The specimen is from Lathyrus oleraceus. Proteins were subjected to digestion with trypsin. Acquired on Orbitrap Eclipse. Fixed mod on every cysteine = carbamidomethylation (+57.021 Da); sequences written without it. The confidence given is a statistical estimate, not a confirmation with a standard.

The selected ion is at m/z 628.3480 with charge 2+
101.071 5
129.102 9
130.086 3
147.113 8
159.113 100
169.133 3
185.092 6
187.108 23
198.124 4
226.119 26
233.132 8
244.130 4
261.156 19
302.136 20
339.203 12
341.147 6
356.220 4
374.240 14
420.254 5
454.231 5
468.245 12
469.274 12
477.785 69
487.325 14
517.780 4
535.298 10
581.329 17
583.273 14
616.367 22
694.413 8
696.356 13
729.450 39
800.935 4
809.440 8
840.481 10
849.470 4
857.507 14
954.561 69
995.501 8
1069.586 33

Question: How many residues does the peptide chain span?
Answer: Number of residues: 11.

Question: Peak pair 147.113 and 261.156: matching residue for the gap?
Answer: The two peaks differ by 114.043; this matches asparagine (N), residue mass 114.043.

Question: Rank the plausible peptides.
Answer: SVDPQLEIINK
P(correct): 99%

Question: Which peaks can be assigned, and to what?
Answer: Imm-Q (101.071) | y1-H2O (129.102) | y1-NH3 (130.086) | y1 (147.113) | a2 (159.113) | b2 (187.108) | int. PQ-CO (198.124) | int. PQ (226.119) | y2-NH3 (244.130) | y2 (261.156) | b3 (302.136) | int. PQL (339.203) | int. DPQ (341.147) | y6-H2O++ (356.220) | y3 (374.240) | y7-H2O++ (420.254) | int. DPQL (454.231) | int. PQLE (468.245) | y8-NH3++ (469.274) | y8++ (477.785) | y4 (487.325) | y9++ (535.298) | int. PQLEI (581.329) | y5 (616.367) | int. PQLEII (694.413) | y6 (729.450) | y7-NH3 (840.481) | y7 (857.507) | y8 (954.561) | y9 (1069.586)

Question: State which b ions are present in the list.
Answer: b2 and b3.

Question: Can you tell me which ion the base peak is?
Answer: Ion a2 is the peak at m/z 159.113: the first 2 residues (SV), charge 1+, minus CO.

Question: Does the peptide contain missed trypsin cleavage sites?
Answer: Missed cleavages: none.

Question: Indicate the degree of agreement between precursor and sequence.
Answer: Error -0.4 ppm vs. calculated m/z 628.3483.